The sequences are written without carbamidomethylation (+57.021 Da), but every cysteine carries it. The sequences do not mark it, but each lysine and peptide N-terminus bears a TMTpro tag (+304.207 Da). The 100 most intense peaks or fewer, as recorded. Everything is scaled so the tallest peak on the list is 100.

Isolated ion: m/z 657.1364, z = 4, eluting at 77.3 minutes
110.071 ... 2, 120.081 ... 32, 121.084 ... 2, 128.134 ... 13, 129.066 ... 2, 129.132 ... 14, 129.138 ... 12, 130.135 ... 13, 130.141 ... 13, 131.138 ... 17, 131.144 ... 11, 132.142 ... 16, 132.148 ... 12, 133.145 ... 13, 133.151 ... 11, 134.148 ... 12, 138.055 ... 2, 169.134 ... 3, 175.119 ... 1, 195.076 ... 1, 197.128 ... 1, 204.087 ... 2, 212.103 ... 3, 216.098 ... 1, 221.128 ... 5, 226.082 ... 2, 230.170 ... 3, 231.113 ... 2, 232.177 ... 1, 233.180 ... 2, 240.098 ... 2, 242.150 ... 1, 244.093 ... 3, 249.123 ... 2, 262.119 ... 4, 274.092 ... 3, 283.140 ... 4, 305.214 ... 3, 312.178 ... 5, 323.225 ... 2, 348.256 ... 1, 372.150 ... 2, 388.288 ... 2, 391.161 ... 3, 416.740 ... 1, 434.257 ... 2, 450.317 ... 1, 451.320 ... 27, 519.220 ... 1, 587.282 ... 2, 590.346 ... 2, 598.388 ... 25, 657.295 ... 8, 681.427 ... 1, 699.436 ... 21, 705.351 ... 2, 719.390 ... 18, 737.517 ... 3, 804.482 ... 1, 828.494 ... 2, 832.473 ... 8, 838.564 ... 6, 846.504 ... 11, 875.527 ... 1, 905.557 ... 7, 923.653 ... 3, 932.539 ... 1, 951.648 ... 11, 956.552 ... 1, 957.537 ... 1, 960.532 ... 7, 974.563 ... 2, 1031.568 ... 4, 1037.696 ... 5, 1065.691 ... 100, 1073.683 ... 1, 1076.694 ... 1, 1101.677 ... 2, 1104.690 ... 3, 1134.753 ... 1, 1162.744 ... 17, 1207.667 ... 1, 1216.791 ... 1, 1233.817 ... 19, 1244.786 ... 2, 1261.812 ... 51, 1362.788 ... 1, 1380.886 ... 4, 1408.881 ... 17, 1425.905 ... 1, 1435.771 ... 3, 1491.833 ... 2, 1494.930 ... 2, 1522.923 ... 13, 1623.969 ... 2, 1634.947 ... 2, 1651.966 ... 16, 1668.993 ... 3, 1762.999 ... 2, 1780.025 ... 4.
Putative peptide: KTLNPVFNEQFTFK
Assignment confidence: secure, 99%
Lower-ranked matches: none found
Intensity explained: 83% | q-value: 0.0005 | Source protein: Synaptotagmin-1 (Syt1, P21707) | Location: 200-213 | Organism: Rattus norvegicus | Observed mass: 2624.516 Da | Residues whose order the peaks leave open: none
Ion assignments: 120.081 imm(F), 121.084 imm(F) iso1, 128.134 reporter ion, 129.132 reporter ion, 129.138 reporter ion, 130.135 reporter ion, 130.141 reporter ion, 131.138 reporter ion, 131.144 reporter ion, 132.142 reporter ion, 132.148 reporter ion, 133.145 reporter ion, 133.151 reporter ion, 134.148 reporter ion, 169.134 internal PV-28, 197.128 internal PV, 212.103 internal NP, 216.098 internal NE-28, 221.128 internal FT-28, 226.082 internal NE-18, 231.113 internal FT-18, 244.093 internal NE, 249.123 internal FT, 262.119 internal FN, 305.214 cleaved tag, 372.150 internal NEQ, 391.161 internal FNE, 451.320 y1, 519.220 internal FNEQ, 587.282 internal PVFNE, 598.388 y2, 681.427 y3-18, 699.436 y3, 737.517 b1, 828.494 y4-18, 838.564 b2, 846.504 y4, 923.653 a3, 951.648 b3, 956.552 y5-18, 957.537 y5-17, 974.563 y5, 1037.696 a4, 1065.691 b4, 1134.753 a5, 1162.744 b5, 1233.817 a6, 1244.786 b6-17, 1261.812 b6, 1380.886 a7, 1408.881 b7, 1494.930 a8, 1522.923 b8, 1623.969 a9, 1634.947 b9-17, 1651.966 b9, 1762.999 b10-17, 1780.025 b10

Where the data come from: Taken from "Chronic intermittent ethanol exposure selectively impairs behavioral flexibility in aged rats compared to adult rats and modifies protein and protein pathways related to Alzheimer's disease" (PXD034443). The sample was sourced from Rattus norvegicus. Sample conditions: material: hippocampus; time: aged (70 weeks old at start); tmt mix: ethanol gavage and water gavage rats; fraction: 21. For digestion, trypsin was used. MS used: Q Exactive HF.